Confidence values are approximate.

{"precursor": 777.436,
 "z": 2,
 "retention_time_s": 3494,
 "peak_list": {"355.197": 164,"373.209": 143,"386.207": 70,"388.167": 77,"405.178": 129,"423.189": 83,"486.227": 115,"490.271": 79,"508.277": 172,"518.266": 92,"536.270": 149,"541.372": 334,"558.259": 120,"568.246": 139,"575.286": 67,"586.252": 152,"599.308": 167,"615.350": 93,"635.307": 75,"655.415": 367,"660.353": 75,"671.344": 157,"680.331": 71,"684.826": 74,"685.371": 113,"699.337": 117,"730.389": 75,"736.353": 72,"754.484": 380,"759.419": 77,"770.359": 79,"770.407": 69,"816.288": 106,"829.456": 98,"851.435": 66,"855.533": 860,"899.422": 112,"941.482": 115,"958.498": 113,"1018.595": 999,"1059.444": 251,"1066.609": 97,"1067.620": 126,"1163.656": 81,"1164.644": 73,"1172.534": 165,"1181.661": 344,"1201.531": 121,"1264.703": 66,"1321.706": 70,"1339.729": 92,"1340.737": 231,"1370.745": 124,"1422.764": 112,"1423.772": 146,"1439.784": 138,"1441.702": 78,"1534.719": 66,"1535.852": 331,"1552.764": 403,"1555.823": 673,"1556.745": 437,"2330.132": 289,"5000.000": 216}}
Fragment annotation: 541.372 y(5); 655.415 y(6) +N; 754.484 y(7) +V; 855.533 y(8) +T; 1018.595 y(9) +Y; 1181.661 y(10) +Y; 1339.729 y(12) +GT; 373.209 b(4); 536.270 b(5) +Y; 699.337 b(6) +Y; 1163.656 y(10)-18; 1264.703 y(11)-18; 1422.764 y(13)-18; 355.197 b(4)-18; 518.266 b(5)-18; 508.277 a(5); 671.344 a(6); 423.189 TGTY internal; 1423.772 y(13)-18+i
Candidate: ITGTYYTVNPIAIK
Chance of being right: 0.99
Theoretical neutral mass: 1552.8501 Da | Cleavages seen: 7 of 13 | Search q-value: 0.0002 | Measured neutral mass: 1552.857 Da | Residues whose order the peaks leave open: I1-T2, G3-T4, P10-K14

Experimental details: The analysed material came from Adineta vaga. Experimental condition: material: whole animal soluble protein extract. Proteins were digested with trypsin. MS instrument: timsTOF Pro.